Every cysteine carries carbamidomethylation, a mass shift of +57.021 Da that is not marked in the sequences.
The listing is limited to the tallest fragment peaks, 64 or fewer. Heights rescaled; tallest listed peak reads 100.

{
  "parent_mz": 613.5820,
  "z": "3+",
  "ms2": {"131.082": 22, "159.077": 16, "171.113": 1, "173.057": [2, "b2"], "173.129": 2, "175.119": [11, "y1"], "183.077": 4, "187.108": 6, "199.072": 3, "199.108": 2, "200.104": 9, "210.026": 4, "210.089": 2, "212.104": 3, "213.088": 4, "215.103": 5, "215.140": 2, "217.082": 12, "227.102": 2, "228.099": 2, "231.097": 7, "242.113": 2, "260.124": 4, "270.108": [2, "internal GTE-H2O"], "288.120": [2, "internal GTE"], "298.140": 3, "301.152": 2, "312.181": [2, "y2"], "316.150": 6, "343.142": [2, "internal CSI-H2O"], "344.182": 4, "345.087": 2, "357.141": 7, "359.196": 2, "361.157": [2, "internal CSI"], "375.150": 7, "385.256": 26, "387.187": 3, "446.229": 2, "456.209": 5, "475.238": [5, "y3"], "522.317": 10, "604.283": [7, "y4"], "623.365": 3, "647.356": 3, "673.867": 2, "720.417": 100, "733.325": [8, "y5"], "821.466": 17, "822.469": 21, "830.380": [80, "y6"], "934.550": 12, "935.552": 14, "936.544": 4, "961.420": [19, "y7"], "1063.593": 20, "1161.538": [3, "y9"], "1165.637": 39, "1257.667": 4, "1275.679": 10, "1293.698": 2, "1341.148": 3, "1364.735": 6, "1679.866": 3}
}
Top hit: DGTEDCSIMPEEYHR
Estimated confidence: firm, 99%
PTMs: only the fixed ones; Elemental formula: C74H111N21O30S2; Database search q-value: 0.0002

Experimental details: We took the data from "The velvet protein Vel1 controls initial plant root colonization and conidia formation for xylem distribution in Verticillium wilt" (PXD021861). The sample originates from Verticillium dahliae JR2. Recorded for this sample: strain: JR2; material: mycelium; medium: potato dextrose medium; time: 72 h growth; extract: GFP-Trap affinity pull-down. The peptides come from proteins digested with trypsin. The instrument used was Q Exactive HF. Multiply charged fragments may be listed at their singly charged m/z, since the data were charge-deconvoluted.